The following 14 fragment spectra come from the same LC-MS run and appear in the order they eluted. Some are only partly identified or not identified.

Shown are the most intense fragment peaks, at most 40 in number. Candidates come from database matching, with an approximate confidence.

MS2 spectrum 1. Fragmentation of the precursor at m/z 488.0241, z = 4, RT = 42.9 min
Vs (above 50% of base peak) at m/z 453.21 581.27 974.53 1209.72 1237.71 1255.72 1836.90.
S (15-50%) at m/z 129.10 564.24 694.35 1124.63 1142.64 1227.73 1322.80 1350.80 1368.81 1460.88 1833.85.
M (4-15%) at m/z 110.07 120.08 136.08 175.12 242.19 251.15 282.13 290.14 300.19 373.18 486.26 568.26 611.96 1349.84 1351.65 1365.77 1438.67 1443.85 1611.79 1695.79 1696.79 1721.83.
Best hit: EASKKEIKDILIQYDR
Confidence: 45%
Competing matches: EASKKEIKDIIIQYDR [45%]
Leucine and isoleucine cannot be told apart here.
Annotation under the best match: {"immonium Y": 136.08, "y1": 175.12, "int. IK": 242.19, "y4-H2O^2+": 282.13, "y2": 290.14, "y3": 453.21, "y4-NH3": 564.24, "y4": 581.27, "y5": 694.35, "b10-H2O": 1124.63, "b10": 1142.64, "a11": 1227.73, "b11-H2O": 1237.71, "b11": 1255.72, "b12-H2O": 1350.80, "b12": 1368.81}

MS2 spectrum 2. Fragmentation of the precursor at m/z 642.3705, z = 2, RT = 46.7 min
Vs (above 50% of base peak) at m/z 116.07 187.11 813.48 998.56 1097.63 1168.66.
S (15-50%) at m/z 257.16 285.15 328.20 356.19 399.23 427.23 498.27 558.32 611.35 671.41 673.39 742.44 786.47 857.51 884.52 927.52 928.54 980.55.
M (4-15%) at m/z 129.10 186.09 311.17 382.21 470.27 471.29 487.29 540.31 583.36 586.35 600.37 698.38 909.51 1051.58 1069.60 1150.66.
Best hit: AGGVAAAISKTAVAP
Confidence: 99%
Annotation: {"y1": 116.07, "b3": 186.09, "y2": 187.11, "a4": 257.16, "b4": 285.15, "a5": 328.20, "b5": 356.19, "a6": 399.23, "b6": 427.23, "a7": 470.27, "b7": 498.27, "b13-H2O^2+": 540.31, "a8": 583.36, "y6": 586.35, "b8": 611.35, "y7": 673.39, "b9": 698.38, "y8": 786.47, "y9": 857.51, "b11-H2O": 909.51, "b11": 927.52, "y10": 928.54, "b12-H2O": 980.55, "b12": 998.56, "b13": 1097.63, "b14-H2O": 1150.66, "b14": 1168.66}

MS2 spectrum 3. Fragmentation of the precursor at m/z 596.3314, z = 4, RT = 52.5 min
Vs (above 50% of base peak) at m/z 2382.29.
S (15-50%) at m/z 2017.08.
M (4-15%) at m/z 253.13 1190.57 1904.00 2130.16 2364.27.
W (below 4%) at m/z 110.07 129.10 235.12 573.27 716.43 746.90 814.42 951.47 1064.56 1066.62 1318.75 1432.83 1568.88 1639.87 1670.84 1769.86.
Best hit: RGSSAGGLQHLVSIRTAPDLLPH
Confidence: 90%
Species: Bos taurus
Annotation: {"immonium H": 110.07, "y2-H2O": 235.12, "y2": 253.13, "b7": 573.27, "b9": 814.42, "b10": 951.47, "b11": 1064.56, "y12": 1318.75, "y14": 1568.88, "b19": 1904.00, "b20": 2017.08, "b21": 2130.16, "prec": 2382.29}

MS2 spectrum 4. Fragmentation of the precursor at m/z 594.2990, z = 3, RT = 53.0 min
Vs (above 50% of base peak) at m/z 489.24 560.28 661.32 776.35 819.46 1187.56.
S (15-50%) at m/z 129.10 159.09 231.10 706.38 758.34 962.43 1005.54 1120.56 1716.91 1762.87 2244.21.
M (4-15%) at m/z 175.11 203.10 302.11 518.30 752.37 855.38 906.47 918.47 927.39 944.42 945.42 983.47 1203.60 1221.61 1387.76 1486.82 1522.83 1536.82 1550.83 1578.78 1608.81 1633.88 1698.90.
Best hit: TTVKFEIWDTAGQER
Confidence: 99%
Annotation: {"immonium W": 159.09, "a2": 175.11, "b2": 203.10, "int. WD": 302.11, "y4": 489.24, "int. KFEI": 518.30, "y5": 560.28, "y6": 661.32, "b6": 706.38, "y7-H2O": 758.34, "y7": 776.35, "b7": 819.46, "y8-H2O": 944.42, "y8": 962.43, "b8": 1005.54, "b9": 1120.56, "b10-H2O": 1203.60, "b10": 1221.61, "y13": 1578.78}

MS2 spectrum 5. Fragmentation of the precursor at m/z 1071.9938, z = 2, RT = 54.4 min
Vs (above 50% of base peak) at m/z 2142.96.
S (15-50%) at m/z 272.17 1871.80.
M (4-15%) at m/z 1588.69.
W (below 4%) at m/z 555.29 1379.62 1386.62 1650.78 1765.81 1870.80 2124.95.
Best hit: YVDDTQFVRFDSDAPDPR
Confidence: 80%
Competing matches: YVDNTEFVRFDSDAPDPR [10%]
Different peptides fit this precursor.
Annotation under the best match: {"y2": 272.17, "y5": 555.29, "b11": 1386.62, "b13": 1588.69, "y14": 1650.78, "y15": 1765.81, "b16": 1871.80, "prec": 2142.96}

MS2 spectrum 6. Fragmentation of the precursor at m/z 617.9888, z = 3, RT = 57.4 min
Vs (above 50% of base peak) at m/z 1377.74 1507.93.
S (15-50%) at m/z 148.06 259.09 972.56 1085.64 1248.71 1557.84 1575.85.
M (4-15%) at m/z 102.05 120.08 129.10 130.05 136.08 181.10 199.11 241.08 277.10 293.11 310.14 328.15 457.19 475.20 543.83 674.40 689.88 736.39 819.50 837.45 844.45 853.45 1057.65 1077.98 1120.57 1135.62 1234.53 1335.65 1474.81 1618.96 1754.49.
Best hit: KRFEIINAIYEPTEE
Confidence: 99%
Annotation: {"immonium E": 102.05, "immonium F": 120.08, "y1-H2O": 130.05, "immonium Y": 136.08, "y1": 148.06, "int. PT-H2O": 181.10, "int. PT": 199.11, "y2-H2O": 259.09, "y2": 277.10, "int. YE": 293.11, "int. EPT-H2O": 310.14, "int. EPT": 328.15, "y4-H2O": 457.19, "y4": 475.20, "b5": 674.40, "b8": 972.56, "a9": 1057.65, "b9": 1085.64, "b10": 1248.71, "b11": 1377.74, "b12": 1474.81, "b13-H2O": 1557.84, "b13": 1575.85}

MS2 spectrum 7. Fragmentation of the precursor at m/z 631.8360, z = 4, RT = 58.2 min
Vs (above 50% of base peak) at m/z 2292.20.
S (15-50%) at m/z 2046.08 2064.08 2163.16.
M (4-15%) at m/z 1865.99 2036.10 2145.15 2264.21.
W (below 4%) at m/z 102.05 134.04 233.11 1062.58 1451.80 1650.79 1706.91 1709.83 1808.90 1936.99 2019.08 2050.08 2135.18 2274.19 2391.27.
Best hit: [Acetyl]-SILKVHAREIFDSRGNPTVEVD
Confidence: 90%
Species: Bos taurus
Annotation: {"a1": 102.05, "y1": 134.04, "y2": 233.11, "b12": 1451.80, "b16": 1865.99, "a18": 2036.10, "b18-H2O": 2046.08, "b18": 2064.08, "b19-H2O": 2145.15, "b19": 2163.16, "a20": 2264.21, "b20-H2O": 2274.19, "b20": 2292.20, "b21": 2391.27}

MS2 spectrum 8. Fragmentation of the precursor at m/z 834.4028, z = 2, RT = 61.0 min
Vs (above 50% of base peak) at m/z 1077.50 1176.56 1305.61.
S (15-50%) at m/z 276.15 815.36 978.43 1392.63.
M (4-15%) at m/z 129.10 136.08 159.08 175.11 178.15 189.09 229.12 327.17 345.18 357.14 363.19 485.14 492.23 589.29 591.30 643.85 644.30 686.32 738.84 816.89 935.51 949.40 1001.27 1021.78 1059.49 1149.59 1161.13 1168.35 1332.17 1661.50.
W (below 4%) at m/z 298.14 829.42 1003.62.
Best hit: KWGDAGAEYVVESTGV
Confidence: 99%
Annotation: {"immonium Y": 136.08, "int. TG": 159.08, "y2": 175.11, "int. ST": 189.09, "int. VE": 229.12, "y3": 276.15, "y4-H2O": 345.18, "y4": 363.19, "y5": 492.23, "y6": 591.30, "b12-H2O^2+": 644.30, "b7": 686.32, "b14-NH3^2+": 738.84, "b8": 815.36, "b9": 978.43, "b10-H2O": 1059.49, "b10": 1077.50, "b11": 1176.56, "b12": 1305.61, "b13": 1392.63}

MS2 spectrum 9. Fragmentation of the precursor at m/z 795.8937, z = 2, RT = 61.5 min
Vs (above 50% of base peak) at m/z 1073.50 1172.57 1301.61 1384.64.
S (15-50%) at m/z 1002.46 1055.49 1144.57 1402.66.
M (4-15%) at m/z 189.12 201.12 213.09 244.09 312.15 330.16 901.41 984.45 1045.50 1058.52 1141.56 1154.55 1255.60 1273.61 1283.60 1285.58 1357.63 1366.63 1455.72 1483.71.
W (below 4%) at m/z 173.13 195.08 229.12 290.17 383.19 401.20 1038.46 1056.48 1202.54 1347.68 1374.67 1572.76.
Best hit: NEDLRSWTAVETVA
Confidence: 90%
Competing matches: ENDLRSWTAVETVA [5%]
The order of two neighbouring residues is in doubt.
Annotation under the best match: {"int. TV-CO": 173.13, "y2": 189.12, "int. TV": 201.12, "int. DL": 229.12, "b2": 244.09, "y3": 290.17, "int. VET-H2O": 312.15, "int. VET": 330.16, "y4-H2O": 401.20, "b7": 901.41, "b8-H2O": 984.45, "b8": 1002.46, "a9": 1045.50, "b9-H2O": 1055.49, "b9-NH3": 1056.48, "b9": 1073.50, "a10": 1144.57, "b10-H2O": 1154.55, "b10": 1172.57, "a11": 1273.61, "b11-H2O": 1283.60, "b11": 1301.61, "y12": 1347.68, "a12": 1374.67, "b12-H2O": 1384.64, "b12": 1402.66, "b13-H2O": 1483.71}

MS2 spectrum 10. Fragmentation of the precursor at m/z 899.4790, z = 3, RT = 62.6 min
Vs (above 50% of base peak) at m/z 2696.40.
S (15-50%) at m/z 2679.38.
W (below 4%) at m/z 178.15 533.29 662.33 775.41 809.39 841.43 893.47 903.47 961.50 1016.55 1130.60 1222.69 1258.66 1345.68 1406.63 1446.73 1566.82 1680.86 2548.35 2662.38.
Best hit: [Gln->pyro-Glu]-QQQGRLDKLTVTSQNLQLENLRM
Confidence: 90%
Annotation: {"y4": 533.29, "y5": 662.33, "y6": 775.41, "b7": 809.39, "prec-H2O^3+": 893.47, "y7": 903.47, "b17^2+": 961.50, "y8": 1016.55, "y9": 1130.60, "y10": 1258.66, "y11": 1345.68, "y12": 1446.73, "b14": 1566.82, "b15": 1680.86, "prec": 2696.40}

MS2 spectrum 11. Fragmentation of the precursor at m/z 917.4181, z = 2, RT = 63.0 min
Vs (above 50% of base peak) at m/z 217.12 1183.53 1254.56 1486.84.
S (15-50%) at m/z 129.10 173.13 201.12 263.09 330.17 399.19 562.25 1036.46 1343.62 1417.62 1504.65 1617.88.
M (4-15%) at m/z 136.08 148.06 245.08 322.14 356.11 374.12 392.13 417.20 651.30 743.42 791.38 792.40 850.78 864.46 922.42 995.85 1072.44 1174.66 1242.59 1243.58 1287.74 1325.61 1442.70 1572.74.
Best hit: SLESYAFNMKATVEDE
Confidence: 99%
Species: Bos taurus
Annotation: {"immonium Y": 136.08, "y1": 148.06, "a2": 173.13, "b2": 201.12, "y2-H2O": 245.08, "y2": 263.09, "int. SYA": 322.14, "b3": 330.17, "y3-H2O": 374.12, "y3": 392.13, "b4-H2O": 399.19, "b4": 417.20, "b5-H2O": 562.25, "b6": 651.30, "y7": 791.38, "y8": 922.42, "y9": 1036.46, "y10": 1183.53, "b11": 1242.59, "y11": 1254.56, "b12-H2O": 1325.61, "b12": 1343.62, "y12": 1417.62, "b13": 1442.70, "y13": 1504.65}

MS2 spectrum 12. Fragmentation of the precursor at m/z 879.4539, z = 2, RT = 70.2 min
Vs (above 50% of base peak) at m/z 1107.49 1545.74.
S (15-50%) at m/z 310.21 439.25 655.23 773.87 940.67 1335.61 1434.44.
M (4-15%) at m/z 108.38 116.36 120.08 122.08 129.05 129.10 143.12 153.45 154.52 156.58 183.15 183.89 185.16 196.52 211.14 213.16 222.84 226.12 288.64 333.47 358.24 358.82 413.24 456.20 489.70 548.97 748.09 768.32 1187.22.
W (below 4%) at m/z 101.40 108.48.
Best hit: IVPIVEPEILPDGDHD
Confidence: 90%
Annotation: {"int. PI-CO": 183.15, "a2": 185.16, "int. PI": 211.14, "b2": 213.16, "b3": 310.21, "int. PIVE": 439.25, "y6": 655.23, "y7": 768.32, "y10": 1107.49, "y12": 1335.61, "y14": 1545.74}

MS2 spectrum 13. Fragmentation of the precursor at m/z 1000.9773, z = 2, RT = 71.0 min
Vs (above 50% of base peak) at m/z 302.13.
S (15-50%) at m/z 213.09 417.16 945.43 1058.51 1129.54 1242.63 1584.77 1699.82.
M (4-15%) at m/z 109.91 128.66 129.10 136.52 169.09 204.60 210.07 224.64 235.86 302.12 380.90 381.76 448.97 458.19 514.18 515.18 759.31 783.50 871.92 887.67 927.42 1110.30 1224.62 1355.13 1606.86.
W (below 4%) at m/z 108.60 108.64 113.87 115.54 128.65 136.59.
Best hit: EGETDWKVIAINVEDPDA
Confidence: 90%
Species: Bos taurus
Annotation: {"int. DP": 213.09, "y3": 302.13, "b4": 417.16, "int. NVED": 458.19, "b5-H2O": 514.18, "y7": 759.31, "b8-H2O": 927.42, "b8": 945.43, "b9": 1058.51, "b10": 1129.54, "b11-H2O": 1224.62, "b11": 1242.63, "b14": 1584.77, "b15": 1699.82}

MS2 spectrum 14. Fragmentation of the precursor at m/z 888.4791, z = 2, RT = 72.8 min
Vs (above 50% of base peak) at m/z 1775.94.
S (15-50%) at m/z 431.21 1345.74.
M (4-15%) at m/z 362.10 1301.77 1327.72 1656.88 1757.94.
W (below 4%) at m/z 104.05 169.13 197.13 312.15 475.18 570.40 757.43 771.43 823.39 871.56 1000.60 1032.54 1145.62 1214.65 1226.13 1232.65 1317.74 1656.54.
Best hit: DDMISTLKKISIPVDT
Confidence: 99%
Species: Bos taurus
Annotation: {"immonium M": 104.05, "int. PV-CO": 169.13, "int. PV": 197.13, "int. PVD": 312.15, "b3": 362.10, "y4": 431.21, "b4": 475.18, "b14^2+": 771.43, "y9": 1000.60, "b9": 1032.54, "b10": 1145.62, "b11-H2O": 1214.65, "b11": 1232.65, "y12": 1301.77, "a12": 1317.74, "b12-H2O": 1327.72, "b12": 1345.74, "b15": 1656.88, "prec": 1775.94}

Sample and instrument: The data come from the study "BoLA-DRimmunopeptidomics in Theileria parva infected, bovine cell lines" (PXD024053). The biological source of the sample is Bos taurus. Immunopeptidomics of Theileria parva-infected bovine lymphocyte cell lines with defined BoLA genotypes, to identify parasite peptides presented by BoLA-I and BoLA-DR as candidate T-cell antigens. These runs hold BoLA-DR (ILA-21) eluted peptides from individual cell lines, split into pooled odd and even HPLC fractions. The peptides under study were measured in the absence of a protease digestion step.